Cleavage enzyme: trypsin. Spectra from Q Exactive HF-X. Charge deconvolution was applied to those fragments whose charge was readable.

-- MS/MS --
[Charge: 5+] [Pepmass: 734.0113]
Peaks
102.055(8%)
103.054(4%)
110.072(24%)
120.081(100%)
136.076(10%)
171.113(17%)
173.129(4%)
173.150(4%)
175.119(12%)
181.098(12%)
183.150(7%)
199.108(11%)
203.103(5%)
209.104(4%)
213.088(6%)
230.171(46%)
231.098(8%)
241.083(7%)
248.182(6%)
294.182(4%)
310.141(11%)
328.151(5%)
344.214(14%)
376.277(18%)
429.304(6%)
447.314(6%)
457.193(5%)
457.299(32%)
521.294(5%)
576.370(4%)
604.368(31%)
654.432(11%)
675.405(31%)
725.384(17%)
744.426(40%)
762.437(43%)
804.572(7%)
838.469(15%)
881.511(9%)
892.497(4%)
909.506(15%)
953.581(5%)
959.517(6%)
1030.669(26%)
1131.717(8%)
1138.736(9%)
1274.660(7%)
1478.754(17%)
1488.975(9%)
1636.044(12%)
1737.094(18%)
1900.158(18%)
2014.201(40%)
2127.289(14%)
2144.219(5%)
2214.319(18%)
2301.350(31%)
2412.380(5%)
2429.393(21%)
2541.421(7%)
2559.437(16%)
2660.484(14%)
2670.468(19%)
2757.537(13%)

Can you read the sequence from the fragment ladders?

The precursor's neutral mass is 3665.020 Da, given m/z 734.0113 and charge 5+.

y ions: C-terminus first, starting mass water plus a proton (19.018):
y1 376.277: +357.259 = K(+229.16)
y2 447.314: +71.037 = A
y3 804.572: +357.258 = K(+229.16)
y5 1030.669: +226.097 = a gap consistent with E + P
y6 1131.717: +101.048 = T
y7 1488.975: +357.258 = K(+229.16)
y8 1636.044: +147.069 = F
y9 1737.094: +101.050 = T
y10 1900.158: +163.064 = Y
y11 2014.201: +114.043 = N
y12 2127.289: +113.088 = L/I
y13 2214.319: +87.030 = S
y14 2301.350: +87.031 = S
y16 2559.437: +258.087 = perhaps E + E
y17 2660.484: +101.047 = T
y18 2757.537: +97.053 = P
What remains between the final y ion and the whole peptide (MH+)? 908.49 = an unassigned stretch

The b ladder begins at 1.007 (a proton) and is read from the N-terminus:
b1 344.214: +343.207 = N with the terminal +229.16
b2 457.299: +113.085 = L/I
b3 604.368: +147.069 = F
b4 675.405: +71.037 = A
b5 762.437: +87.032 = S
b6 909.506: +147.069 = F

Together the steps give [+229.1629]-NLFASFPT[gap 258.087]SSLNYTFK[+229.1629]T[gap 226.097]K[+229.1629]AK[+229.1629], with each open stretch written as its mass. Leu and Ile weigh the same, so both are written L.

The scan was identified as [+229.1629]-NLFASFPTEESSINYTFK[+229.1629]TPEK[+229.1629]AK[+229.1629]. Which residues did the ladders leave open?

- EE: calculated 258.085, observed 258.087
- PE: calculated 226.095, observed 226.097
The peptide's calculated mass is 3665.016 Da.

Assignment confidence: high
Interpreted peaks: 102.055 = imm(E), 120.081 = imm(F), 136.076 = imm(Y), 171.113 = int(PT-CO), 181.098 = int(PT-H2O), 199.108 = int(PT), 203.103 = int(TE-CO), 213.088 = int(TE-H2O), 230.171 = tag ion, 231.098 = int(TE), 310.141 = int(PTE-H2O), 328.151 = int(PTE), 344.214 = b1, 376.277 = y1, 429.304 = a2, 447.314 = y2, 457.193 = int(PTEE), 457.299 = b2, 576.370 = a3, 604.368 = b3, 675.405 = b4, 744.426 = b5-H2O, 762.437 = b5, 804.572 = y3, 881.511 = a6, 909.506 = b6, 1030.669 = y5, 1131.717 = y6, 1488.975 = y7, 1636.044 = y8, 1737.094 = y9, 1900.158 = y10, 2014.201 = y11, 2127.289 = y12, 2214.319 = y13, 2301.350 = y14, 2412.380 = y15-H2O, 2541.421 = y16-H2O, 2559.437 = y16, 2660.484 = y17, 2757.537 = y18